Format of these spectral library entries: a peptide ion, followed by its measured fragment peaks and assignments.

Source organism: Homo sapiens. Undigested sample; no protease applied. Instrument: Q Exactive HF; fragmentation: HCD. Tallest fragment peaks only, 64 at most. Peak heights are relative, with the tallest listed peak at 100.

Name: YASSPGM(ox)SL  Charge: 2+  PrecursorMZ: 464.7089
ion at 70.066, 30 [Imm-P]
ion at 72.081, 29
ion at 74.061, 5
ion at 84.045, 5
ion at 84.081, 15
ion at 86.097, 86 [Imm-L/I]
ion at 87.045, 9
ion at 91.058, 5
ion at 102.055, 8
ion at 110.072, 8
ion at 114.092, 11 [y1-H2O]
ion at 115.087, 6
ion at 116.071, 5
ion at 120.081, 7
ion at 123.117, 9
ion at 129.103, 25
ion at 131.071, 7
ion at 132.102, 59 [y1]
ion at 136.076, 100 [Imm-Y]
ion at 143.118, 18
ion at 155.082, 8 [internal PG]
ion at 159.077, 6 [internal AS]
ion at 171.113, 8
ion at 171.149, 5
ion at 173.092, 9
ion at 173.129, 29
ion at 175.097, 8
ion at 201.087, 5
ion at 201.124, 20 [y2-H2O]
ion at 205.065, 6 [internal GM(ox)]
ion at 207.113, 81 [a2]
ion at 212.630, 10
ion at 219.123, 6
ion at 219.134, 62 [y2]
ion at 223.064, 6
ion at 235.108, 42 [b2]
ion at 237.134, 5
ion at 256.130, 8
ion at 264.181, 27
ion at 302.117, 23 [internal PGM(ox)]
ion at 304.130, 6 [b3-H2O]
ion at 313.685, 6
ion at 322.140, 6 [b3]
ion at 343.016, 6
ion at 348.159, 5 [y3-H2O]
ion at 355.645, 6
ion at 359.028, 10
ion at 361.026, 42
ion at 365.217, 8
ion at 366.169, 5 [y3]
ion at 371.137, 8
ion at 389.149, 14 [internal SPGM(ox)]
ion at 415.148, 6
ion at 431.087, 20
ion at 438.235, 5
ion at 441.144, 7
ion at 456.247, 16 [y5-CH4SO]
ion at 472.188, 5
ion at 502.234, 17 [y5-H2O]
ion at 520.245, 28 [y5]
ion at 545.238, 6 [b6-H2O]
ion at 563.246, 12 [b6]
ion at 626.363, 6
ion at 698.360, 11
Estimated confidence: 99%

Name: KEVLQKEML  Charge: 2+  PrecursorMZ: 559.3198
ion at 84.045, 6 [Imm-E-H2O]
ion at 84.081, 56 [Imm-K-NH3]
ion at 86.097, 22 [Imm-L/I]
ion at 101.072, 6 [Imm-Q]
ion at 101.108, 6 [a1]
ion at 102.056, 8 [Imm-E]
ion at 104.053, 14 [Imm-M]
ion at 110.072, 6
ion at 120.081, 5
ion at 129.103, 100
ion at 131.129, 29
ion at 132.102, 18 [y1]
ion at 136.076, 5
ion at 173.092, 4
ion at 185.165, 4
ion at 195.114, 5
ion at 197.165, 5
ion at 201.087, 6
ion at 212.274, 5
ion at 213.123, 4
ion at 222.124, 5
ion at 229.119, 4 [internal EV]
ion at 239.151, 4
ion at 240.134, 27 [b2-H2O]
ion at 241.119, 7 [b2-NH3]
ion at 242.150, 7 [internal LQ]
ion at 243.134, 4
ion at 257.161, 5 [internal QK]
ion at 258.145, 8 [b2]
ion at 263.143, 14 [y2]
ion at 339.203, 4 [b3-H2O]
ion at 340.187, 4 [b3-NH3]
ion at 341.218, 5 [internal VLQ]
ion at 357.214, 9 [b3]
ion at 386.204, 4 [internal QKE]
ion at 389.186, 4 [internal KEM]
ion at 410.733, 4
ion at 419.246, 7 [b7-H2O^2]
ion at 428.250, 12 [b7^2]
ion at 439.717, 4
ion at 455.772, 13
ion at 470.299, 6 [b4]
ion at 485.260, 6 [b8-NH3^2]
ion at 493.771, 8 [b8^2]
ion at 499.287, 5 [internal LQKE]
ion at 502.281, 10
ion at 502.779, 12
ion at 520.281, 13 [y4]
ion at 550.314, 4 [p-H2O^2]
ion at 550.806, 9 [p-NH3^2]
ion at 581.332, 4 [b5-NH3]
ion at 598.356, 15 [b5]
ion at 630.329, 8 [y5-H2O]
ion at 648.340, 6 [y5]
ion at 726.452, 6 [b6]
ion at 727.398, 4
ion at 729.396, 6
ion at 761.427, 8 [y6]
ion at 837.484, 8 [b7-H2O]
ion at 855.495, 5 [b7]
ion at 858.440, 4
ion at 860.492, 9 [y7]
ion at 878.428, 7
ion at 989.534, 8 [y8]
Estimated confidence: 99%

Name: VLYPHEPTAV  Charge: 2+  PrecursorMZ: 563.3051
ion at 84.082, 8
ion at 86.098, 67 [Imm-L/I]
ion at 91.031, 2
ion at 91.058, 6
ion at 93.229, 2
ion at 102.056, 3 [Imm-E]
ion at 102.439, 2
ion at 110.072, 13 [Imm-H]
ion at 118.083, 4
ion at 118.087, 46 [y1]
ion at 119.050, 3
ion at 120.082, 5
ion at 129.103, 15
ion at 132.103, 4
ion at 136.039, 3
ion at 136.077, 74 [Imm-Y]
ion at 143.119, 8
ion at 154.050, 3
ion at 155.082, 3 [internal TA-H2O]
ion at 159.424, 2
ion at 167.057, 5
ion at 173.093, 5 [internal TA]
ion at 185.166, 100 [a2]
ion at 185.176, 6
ion at 189.125, 21 [y2]
ion at 199.108, 4 [internal PT]
ion at 202.977, 3
ion at 209.093, 3
ion at 211.681, 24
ion at 213.161, 49 [b2]
ion at 235.121, 29 [internal PH]
ion at 260.719, 3
ion at 267.111, 23 [internal HE]
ion at 302.359, 6
ion at 349.112, 3
ion at 360.201, 3
ion at 364.164, 30 [internal PHE]
ion at 369.215, 3 [y4-H2O]
ion at 387.226, 16 [y4]
ion at 475.007, 3
ion at 526.861, 5
ion at 527.228, 16 [internal YPHE]
ion at 530.479, 3
ion at 544.870, 4
ion at 633.302, 8 [internal PHEPTA]
ion at 640.313, 3
ion at 653.327, 9 [y6]
ion at 670.818, 3
ion at 683.943, 3
ion at 707.318, 3
ion at 739.386, 6 [b6]
ion at 750.382, 17 [y7]
ion at 796.363, 6
ion at 814.382, 3
ion at 913.443, 9 [y8]
ion at 914.457, 3
ion at 919.475, 4 [b8-H2O]
ion at 1062.146, 3
Estimated confidence: 99%

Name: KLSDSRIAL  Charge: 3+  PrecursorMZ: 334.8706
ion at 70.066, 7
ion at 72.082, 6
ion at 84.082, 44 [Imm-K-NH3]
ion at 86.097, 100 [Imm-L/I]
ion at 101.108, 4 [a1]
ion at 102.056, 2
ion at 120.081, 2
ion at 129.103, 49
ion at 132.102, 47 [y1]
ion at 157.134, 4
ion at 185.129, 2 [y2-H2O]
ion at 187.145, 2
ion at 197.165, 9
ion at 203.139, 7 [y2]
ion at 214.192, 2 [a2]
ion at 215.129, 4
ion at 224.176, 3 [b2-H2O]
ion at 225.000, 2
ion at 225.160, 3 [b2-NH3]
ion at 227.114, 3
ion at 232.086, 2
ion at 236.879, 2
ion at 240.600, 2
ion at 242.187, 5 [b2]
ion at 244.141, 4 [internal SR]
ion at 280.868, 2
ion at 311.878, 2
ion at 321.227, 2
ion at 322.027, 4
ion at 330.197, 3
ion at 344.193, 47 [b6^2]
ion at 357.226, 3 [internal SRI]
ion at 374.253, 2
ion at 378.223, 3
ion at 386.738, 16
ion at 391.730, 4 [b7-H2O^2]
ion at 392.222, 4 [b7-NH3^2]
ion at 400.243, 7
ion at 400.268, 4
ion at 400.735, 14 [b7^2]
ion at 413.252, 3
ion at 413.744, 5
ion at 422.257, 24
ion at 427.250, 2 [b8-H2O^2]
ion at 427.741, 5 [b8-NH3^2]
ion at 428.264, 10 [internal SRIA]
ion at 436.254, 15 [b8^2]
ion at 444.247, 6 [b4]
ion at 446.201, 8 [internal SDSR]
ion at 472.328, 2 [y4]
ion at 531.289, 5
ion at 543.292, 2
ion at 558.303, 2
ion at 559.285, 11
ion at 576.315, 2
ion at 602.327, 8
ion at 612.315, 2
ion at 630.322, 19
ion at 644.375, 3
ion at 671.385, 3
ion at 672.370, 3
ion at 687.383, 2 [b6]
ion at 715.412, 6
ion at 743.406, 11 [y7-H2O]
Estimated confidence: 99%

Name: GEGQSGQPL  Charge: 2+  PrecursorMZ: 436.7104
ion at 70.066, 42 [Imm-P]
ion at 72.081, 8
ion at 74.061, 2
ion at 84.045, 7 [Imm-E-H2O]
ion at 84.081, 9
ion at 86.097, 16 [Imm-L/I]
ion at 101.071, 7 [Imm-Q]
ion at 102.056, 5 [Imm-E]
ion at 110.072, 4
ion at 115.087, 2
ion at 116.071, 2
ion at 118.087, 3
ion at 120.081, 2
ion at 129.066, 3
ion at 129.103, 15
ion at 130.050, 2
ion at 132.102, 6 [y1]
ion at 136.076, 2
ion at 138.055, 2
ion at 141.066, 6
ion at 155.082, 2
ion at 159.077, 13 [a2]
ion at 173.092, 5
ion at 183.150, 4
ion at 186.088, 10 [internal GQ]
ion at 187.072, 17 [b2]
ion at 198.087, 2
ion at 201.087, 2
ion at 203.103, 2
ion at 205.119, 2
ion at 212.754, 5
ion at 229.155, 100 [y2]
ion at 243.110, 2
ion at 244.093, 3 [b3]
ion at 255.109, 2 [internal GQS-H2O]
ion at 256.093, 2
ion at 261.120, 4
ion at 273.120, 6 [internal GQS]
ion at 297.120, 2
ion at 330.141, 3 [internal GQSG]
ion at 337.114, 2
ion at 347.167, 2
ion at 354.142, 3 [b4-H2O]
ion at 372.152, 3 [b4]
ion at 372.206, 2
ion at 384.152, 2
ion at 393.908, 2
ion at 394.241, 2
ion at 423.163, 3
ion at 424.147, 3
ion at 441.173, 4 [b5-H2O]
ion at 458.200, 2
ion at 459.184, 2 [b5]
ion at 463.157, 2
ion at 481.168, 2
ion at 498.195, 3 [b6-H2O]
ion at 516.206, 2 [b6]
ion at 533.231, 2
ion at 537.242, 2
ion at 609.229, 3
ion at 626.255, 4 [b7-H2O]
ion at 627.238, 2 [b7-NH3]
ion at 644.261, 2 [b7]
ion at 671.347, 2
Estimated confidence: 99%